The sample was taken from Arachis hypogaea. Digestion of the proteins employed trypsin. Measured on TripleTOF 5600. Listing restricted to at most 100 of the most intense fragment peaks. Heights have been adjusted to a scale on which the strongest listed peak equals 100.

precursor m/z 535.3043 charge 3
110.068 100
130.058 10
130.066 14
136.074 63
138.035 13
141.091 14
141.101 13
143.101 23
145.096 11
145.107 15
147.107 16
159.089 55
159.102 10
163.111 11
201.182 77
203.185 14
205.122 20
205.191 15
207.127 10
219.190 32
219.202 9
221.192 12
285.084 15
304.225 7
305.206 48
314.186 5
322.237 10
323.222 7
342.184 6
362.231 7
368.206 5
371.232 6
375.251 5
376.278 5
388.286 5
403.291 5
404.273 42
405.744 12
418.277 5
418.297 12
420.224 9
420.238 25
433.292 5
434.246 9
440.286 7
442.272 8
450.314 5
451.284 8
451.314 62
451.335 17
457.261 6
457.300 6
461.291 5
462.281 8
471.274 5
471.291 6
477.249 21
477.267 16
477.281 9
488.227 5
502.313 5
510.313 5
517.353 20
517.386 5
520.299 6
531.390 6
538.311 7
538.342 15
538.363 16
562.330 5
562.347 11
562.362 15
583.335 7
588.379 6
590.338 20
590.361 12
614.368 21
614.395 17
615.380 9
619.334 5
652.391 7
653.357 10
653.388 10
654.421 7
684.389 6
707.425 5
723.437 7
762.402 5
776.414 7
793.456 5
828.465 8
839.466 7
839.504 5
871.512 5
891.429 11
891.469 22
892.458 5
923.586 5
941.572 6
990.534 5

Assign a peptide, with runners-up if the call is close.
1. (+304.21)-DGLWDVYK(+304.21) 99%

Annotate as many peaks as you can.
* 451.314 = y_1
* 614.368 = y_2
* 828.465 = y_4
* 420.238 = b_1
* 477.267 = b_2
* 590.338 = b_3
* 776.414 = b_4
* 891.469 = b_5
* 990.534 = b_6
* 405.744 = y_4-H2O^2
* 562.347 = a_3
* 136.074 = Imm-Y
* 159.089 = Imm-W

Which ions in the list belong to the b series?
b1, b2, b3, b4, b5 and b6.